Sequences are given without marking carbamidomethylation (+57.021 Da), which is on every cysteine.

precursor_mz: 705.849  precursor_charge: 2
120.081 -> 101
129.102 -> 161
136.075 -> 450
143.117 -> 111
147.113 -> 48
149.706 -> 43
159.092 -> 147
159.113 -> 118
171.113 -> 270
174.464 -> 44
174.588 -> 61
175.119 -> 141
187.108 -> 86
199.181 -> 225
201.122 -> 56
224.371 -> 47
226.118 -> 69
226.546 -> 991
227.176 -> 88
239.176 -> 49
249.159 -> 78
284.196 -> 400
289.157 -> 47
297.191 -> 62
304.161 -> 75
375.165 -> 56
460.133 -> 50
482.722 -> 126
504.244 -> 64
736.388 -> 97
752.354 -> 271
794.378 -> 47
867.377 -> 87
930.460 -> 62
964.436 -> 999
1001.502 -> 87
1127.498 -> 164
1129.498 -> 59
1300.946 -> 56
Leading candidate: GLLYPDTFAEER
Confidence in the match: 0.99
Competing matches: none in contention
Modifications: none
Formula: C64H95N15O21
Backbone bonds with an ion: 8 of 11
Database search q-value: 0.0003
Neutral mass: 1409.683 Da
Peak labels: y1 = 175.119; y2 = 304.161; y4 = 504.244; y6 = 752.354; y7 = 867.377; y8 = 964.436; y8 2+ = 482.722; y9 = 1127.498; b2 = 171.113; b3 = 284.196; a2 = 143.117; internal LL-CO = 199.181; internal LL = 227.176; immonium F = 120.081; immonium Y = 136.075

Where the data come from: The sample is from Fomitopsis pinicola. Digestion was done with trypsin. MS/MS acquired on Orbitrap Exploris 480.